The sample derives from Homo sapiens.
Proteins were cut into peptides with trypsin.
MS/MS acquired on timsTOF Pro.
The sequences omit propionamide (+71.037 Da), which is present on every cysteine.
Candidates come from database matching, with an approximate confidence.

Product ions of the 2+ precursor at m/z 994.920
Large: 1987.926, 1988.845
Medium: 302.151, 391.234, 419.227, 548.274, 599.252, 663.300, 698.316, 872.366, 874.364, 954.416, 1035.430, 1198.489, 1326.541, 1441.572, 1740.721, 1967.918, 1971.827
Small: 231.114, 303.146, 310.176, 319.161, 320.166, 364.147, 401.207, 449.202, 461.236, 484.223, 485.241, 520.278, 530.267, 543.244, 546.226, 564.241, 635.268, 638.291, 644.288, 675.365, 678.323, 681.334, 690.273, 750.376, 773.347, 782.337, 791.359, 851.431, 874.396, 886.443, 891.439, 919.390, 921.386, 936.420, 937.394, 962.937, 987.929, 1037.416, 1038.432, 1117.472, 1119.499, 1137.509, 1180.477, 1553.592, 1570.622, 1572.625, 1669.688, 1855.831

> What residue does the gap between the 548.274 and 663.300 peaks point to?
The step is 115.026; aspartate (D) has residue mass 115.027 and matches it.

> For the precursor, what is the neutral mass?
1987.825 Da, i.e. (m/z − 1.00728) × 2.

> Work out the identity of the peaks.
1988.85 parent
599.25 y4
872.37 y6
1198.49 y8
1441.57 y10
1035.43 y7
698.32 y5
302.15 b3-H2O
548.27 b5
391.23 a4
954.42 b8
663.30 b6
419.23 b4
1740.72 y13
1326.54 y9
530.27 b5-H2O
1669.69 y12
484.22 y3
320.17 b3
773.35 b7-H2O
791.36 b7
520.28 a5
1117.47 b9
1570.62 y11
310.18 y2
936.42 b8-H2O
231.11 b2-H2O
921.39 y14(2+)
937.39 b8-NH3
1180.48 y8-H2O
1553.59 y11-NH3

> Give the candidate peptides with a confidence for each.
FTAVEDQYYCVDCYK
Estimated probability: 99%

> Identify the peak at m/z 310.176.
For m/z 310.176, the assignment is y2: the last 2 residues (YK), charge 1+.

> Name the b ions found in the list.
b3, b4, b5, b6, b7, b8 and b9.